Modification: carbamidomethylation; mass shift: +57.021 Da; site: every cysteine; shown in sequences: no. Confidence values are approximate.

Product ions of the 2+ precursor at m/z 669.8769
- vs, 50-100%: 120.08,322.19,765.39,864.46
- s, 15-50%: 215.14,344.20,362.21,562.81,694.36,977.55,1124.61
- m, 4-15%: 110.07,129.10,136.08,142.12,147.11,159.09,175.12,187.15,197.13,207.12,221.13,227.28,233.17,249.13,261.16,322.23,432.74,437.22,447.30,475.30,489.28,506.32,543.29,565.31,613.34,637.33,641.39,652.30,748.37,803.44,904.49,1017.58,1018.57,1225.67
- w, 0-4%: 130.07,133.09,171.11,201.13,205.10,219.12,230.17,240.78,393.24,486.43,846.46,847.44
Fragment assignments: 175.12 -> y1 +R; 322.19 -> y2 +F; 437.22 -> y3 +D; 565.31 -> y4 +K; 694.36 -> y5 +Q[Deamidated]; 765.39 -> y6 +A; 864.46 -> y7 +V; 432.74 -> y7 2+; 977.55 -> y8 +L; 489.28 -> y8 2+; 1124.61 -> y9 +F; 562.81 -> y9 2+; 1225.67 -> y10 +T; 613.34 -> y10 2+; 215.14 -> b2 +LT; 362.21 -> b3 +F; 475.30 -> b4 +L; 1017.58 -> b9; 748.37 -> y6-NH3; 846.46 -> y7-H2O; 847.44 -> y7-NH3; 197.13 -> b2-H2O; 344.20 -> b3-H2O; 187.15 -> a2; 447.30 -> a4; 171.11 -> int. VA; 221.13 -> int. TF-CO; 233.17 -> int. FL-CO; 249.13 -> int. TF; 261.16 -> int. FL; 120.08 -> immonium F
Leading candidate: LTFLVAQ[Deamidated]KDFR, probability 99%
Chemical formula: C63H99N15O17 | Bonds covered: 10 of 10 | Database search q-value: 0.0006 | Source protein: Acetyl-CoA carboxylase 1 (ACACA, Q13085) | Protein positions: 1327-1337 | Stretches of unproven order: none

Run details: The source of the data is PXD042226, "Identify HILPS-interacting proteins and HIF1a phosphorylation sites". Species sampled: Homo sapiens. The sample: material: RNA pull-down eluate; treatment: bait: biotinylated antisense HILPS RNA (control). The digest was prepared with trypsin. Acquisition: HCD on Q Exactive.